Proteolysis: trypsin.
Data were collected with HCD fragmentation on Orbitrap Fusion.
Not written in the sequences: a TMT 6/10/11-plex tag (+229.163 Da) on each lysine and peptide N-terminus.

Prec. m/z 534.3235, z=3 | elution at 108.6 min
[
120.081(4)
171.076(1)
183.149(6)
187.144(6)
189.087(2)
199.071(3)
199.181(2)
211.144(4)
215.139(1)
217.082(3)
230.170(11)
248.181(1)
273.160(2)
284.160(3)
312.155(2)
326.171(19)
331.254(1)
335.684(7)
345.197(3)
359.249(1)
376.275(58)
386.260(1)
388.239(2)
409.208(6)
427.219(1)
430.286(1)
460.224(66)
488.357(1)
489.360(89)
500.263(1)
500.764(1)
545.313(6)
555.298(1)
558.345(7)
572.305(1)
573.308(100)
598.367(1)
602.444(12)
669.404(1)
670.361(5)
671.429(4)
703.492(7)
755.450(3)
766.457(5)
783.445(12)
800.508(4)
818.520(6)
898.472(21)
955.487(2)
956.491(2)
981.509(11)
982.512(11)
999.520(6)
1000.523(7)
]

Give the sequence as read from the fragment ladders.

Charge 3+ and m/z 534.3235 put the neutral mass of the precursor at 1599.949 Da.

y series, C-terminal end first, starting from the mass of water plus a proton (19.018):
y1 376.275: +357.257 = K(+229.16)
y2 489.360: +113.085 = L/I
y3 602.444: +113.084 = L/I
y4 703.492: +101.048 = T
y5 818.520: +115.028 = D
From: last y ion; to: whole peptide (MH+); difference: 782.44 = an unassigned stretch

Take a proton (1.007) as the start and read the b series from the N-terminus:
b1 345.197: +344.190 = D with the terminal +229.16
b2 460.224: +115.027 = D
b3 573.308: +113.084 = L/I
b4 670.361: +97.053 = P
b5 783.445: +113.084 = L/I
b6 898.472: +115.027 = D
b7 999.520: +101.048 = T
Subtracting water and the last b ion from MH+: 583.43 = an unassigned stretch

The matching sequence is DDIPLDTLLK, which has a calculated mass of 1599.949 Da. Caveat: nothing in these steps tells L from I.

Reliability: firm
Annotation:
- 573.308: b3
- 489.360: y2
- 460.224: b2
- 376.275: y1
- 898.472: b6
- 326.171: int DIP
- 602.444: y3
- 783.445: b5
- 982.512: b7-H2O 13C
- 981.509: b7-H2O
- 230.170: cleaved tag
- 703.492: y4
- 1000.523: b7 13C
- 545.313: a3
- 187.144: int TL-CO
- 818.520: y5
- 999.520: b7
- 183.149: int IP-CO
- 670.361: b4
- 800.508: y5-H2O
- 211.144: int IP
- 217.082: int DT
- 345.197: b1
- 199.071: int DT-H2O
- 755.450: a5
- 189.087: int DT-CO
- 427.219: int PLDT
- 215.139: int TL
- 359.249: y1-NH3
- 555.298: b3-H2O